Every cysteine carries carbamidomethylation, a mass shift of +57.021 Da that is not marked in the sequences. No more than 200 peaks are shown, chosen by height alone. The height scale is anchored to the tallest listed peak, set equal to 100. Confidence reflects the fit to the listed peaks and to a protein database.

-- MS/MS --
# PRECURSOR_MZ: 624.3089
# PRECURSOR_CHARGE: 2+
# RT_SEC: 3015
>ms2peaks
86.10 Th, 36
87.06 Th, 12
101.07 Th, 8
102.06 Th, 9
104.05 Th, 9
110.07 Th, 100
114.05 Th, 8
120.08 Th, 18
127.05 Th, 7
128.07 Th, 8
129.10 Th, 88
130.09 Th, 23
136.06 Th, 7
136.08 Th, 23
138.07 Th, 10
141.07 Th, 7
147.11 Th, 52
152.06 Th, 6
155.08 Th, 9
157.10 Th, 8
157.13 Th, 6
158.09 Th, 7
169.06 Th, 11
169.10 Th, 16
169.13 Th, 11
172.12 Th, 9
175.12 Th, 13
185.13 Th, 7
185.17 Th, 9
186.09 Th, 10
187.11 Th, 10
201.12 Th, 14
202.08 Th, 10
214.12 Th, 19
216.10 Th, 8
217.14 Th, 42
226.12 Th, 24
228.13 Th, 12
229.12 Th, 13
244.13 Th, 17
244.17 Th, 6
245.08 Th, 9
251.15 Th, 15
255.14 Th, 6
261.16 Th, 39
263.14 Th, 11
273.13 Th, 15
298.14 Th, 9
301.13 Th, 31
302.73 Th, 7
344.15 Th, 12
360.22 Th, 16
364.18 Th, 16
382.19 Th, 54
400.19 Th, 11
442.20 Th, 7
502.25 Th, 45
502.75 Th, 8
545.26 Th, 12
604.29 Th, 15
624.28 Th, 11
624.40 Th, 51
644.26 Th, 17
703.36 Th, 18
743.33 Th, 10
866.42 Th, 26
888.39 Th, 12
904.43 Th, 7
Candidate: MLHYVEDVNK (99%)
Molecular formula: C55H86N14O17S
Calculated monoisotopic mass: 1246.6016 Da
Precursor error: +1.3 ppm
Share of listed intensity explained: 66%
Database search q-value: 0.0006
Protein's organism: Caenorhabditis elegans
Residues the ladder does not order: M1-L2, E6-D7
Fragment annotation: 147.11 y(1), 261.16 y(2), 360.22 y(3), 604.29 y(5), 703.36 y(6), 866.42 y(7), 502.25 y(8)^2, 382.19 b(3), 545.26 b(4), 888.39 b(7), 129.10 y(1)-H2O, 130.09 y(1)-NH3, 244.13 y(2)-NH3, 364.18 b(3)-H2O, 217.14 a(2), 201.12 internal VE-CO, 214.12 internal VN, 229.12 internal VE, 245.08 internal ED, 251.15 internal LH, 263.14 internal YV, 273.13 internal HY-CO, 301.13 internal HY, 86.10 imm L/I, 87.06 imm N, 102.06 imm E, 104.05 imm M, 110.07 imm H, 136.08 imm Y, 502.75 y(8)^2 M+1

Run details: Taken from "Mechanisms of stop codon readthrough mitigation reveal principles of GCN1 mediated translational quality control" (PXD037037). Organisms in this study: Caenorhabditis elegans and Homo sapiens. Enzymatic digestion was performed using trypsin. Acquisition details: instrument Q Exactive HF, fragmentation HCD.